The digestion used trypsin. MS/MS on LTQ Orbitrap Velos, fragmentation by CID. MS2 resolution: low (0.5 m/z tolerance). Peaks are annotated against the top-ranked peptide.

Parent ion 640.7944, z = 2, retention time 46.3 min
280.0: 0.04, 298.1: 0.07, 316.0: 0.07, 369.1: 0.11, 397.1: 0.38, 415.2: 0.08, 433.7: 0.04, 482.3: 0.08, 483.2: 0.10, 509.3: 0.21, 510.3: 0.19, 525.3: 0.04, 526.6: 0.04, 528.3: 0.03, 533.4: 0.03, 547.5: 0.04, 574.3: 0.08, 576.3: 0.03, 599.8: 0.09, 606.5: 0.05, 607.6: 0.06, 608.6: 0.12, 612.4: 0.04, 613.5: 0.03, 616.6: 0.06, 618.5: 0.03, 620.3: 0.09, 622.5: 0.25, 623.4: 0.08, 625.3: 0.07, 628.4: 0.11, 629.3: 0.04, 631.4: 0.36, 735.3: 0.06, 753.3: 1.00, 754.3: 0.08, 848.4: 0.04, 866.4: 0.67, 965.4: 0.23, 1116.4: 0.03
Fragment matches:
- 509.3: y4
- 753.3: y6
- 866.4: y7
- 433.7: y7²⁺
- 965.4: y8
- 483.2: y8²⁺
- 576.3: y9²⁺
- 316.0: b2
- 415.2: b3
- 528.3: b4
- 620.3: y5-H2O
- 735.3: y6-H2O
- 848.4: y7-H2O
- 298.1: b2-H2O
- 397.1: b3-H2O
- 625.3: b5-H2O
- 1116.4: b9-H2O
- 631.4: prec-H2O²⁺
Suggested sequence: EWVIDESQM(ox)K (0.99)
Chemical formula: C55H85N13O20S | Theoretical neutral mass: 1279.5755 Da | Mass error: -0.9 ppm | Explained intensity: 68% | Backbone bonds with an ion: 5 of 9 | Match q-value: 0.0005 | Stretches of unproven order: D5-E6, S7-K10